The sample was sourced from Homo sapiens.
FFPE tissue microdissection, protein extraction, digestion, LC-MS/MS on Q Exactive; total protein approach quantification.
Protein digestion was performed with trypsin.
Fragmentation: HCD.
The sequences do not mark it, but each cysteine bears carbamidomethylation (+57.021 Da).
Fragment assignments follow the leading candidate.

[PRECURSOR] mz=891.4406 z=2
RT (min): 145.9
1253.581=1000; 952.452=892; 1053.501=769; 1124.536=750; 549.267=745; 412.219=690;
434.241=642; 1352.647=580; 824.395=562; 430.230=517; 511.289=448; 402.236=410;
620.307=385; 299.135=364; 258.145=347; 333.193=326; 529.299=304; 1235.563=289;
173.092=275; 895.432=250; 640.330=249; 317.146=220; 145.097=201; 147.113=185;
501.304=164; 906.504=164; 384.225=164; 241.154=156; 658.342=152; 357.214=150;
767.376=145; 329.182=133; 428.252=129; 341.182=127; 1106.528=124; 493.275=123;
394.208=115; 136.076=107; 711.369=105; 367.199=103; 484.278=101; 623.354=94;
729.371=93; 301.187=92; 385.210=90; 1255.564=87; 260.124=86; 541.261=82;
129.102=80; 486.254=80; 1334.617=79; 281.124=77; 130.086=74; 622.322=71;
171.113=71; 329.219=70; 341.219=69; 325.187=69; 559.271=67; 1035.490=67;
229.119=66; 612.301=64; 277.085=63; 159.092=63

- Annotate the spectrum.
  129.102 y1-H2O; 130.086 y1-NH3; 145.097 a2; 147.113 y1; 159.092 imm(W); 171.113 GL internal; 173.092 b2; 229.119 VE internal; 258.145 SGL internal; 260.124 b3; 299.135 b4-H2O; 317.146 b4; 329.182 ASGL internal; 333.193 y2; 357.214 SGLV internal; 402.236 a5; 412.219 b5-H2O; 430.230 b5; 434.241 y3; 501.304 a6; 511.289 b6-H2O; 529.299 b6; 549.267 y4; 620.307 y5; 640.330 b7-H2O; 658.342 b7; 711.369 b8-H2O; 729.371 b8; 767.376 y6; 824.395 y7; 895.432 y8; 952.452 y9; 1035.490 y10-H2O; 1053.501 y10; 1106.528 y11-H2O; 1124.536 y11; 1235.563 y12-H2O; 1253.581 y12; 1352.647 y13

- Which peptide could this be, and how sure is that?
  TASGLVEATGAGFAN(deam)TWK
Probability correct: 99%
Other contenders: n/a

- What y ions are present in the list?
  y1, y2, y3, y4, y5, y6, y7, y8, y9, y10, y11, y12 and y13.

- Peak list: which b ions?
  b2, b3, b4, b5, b6, b7 and b8.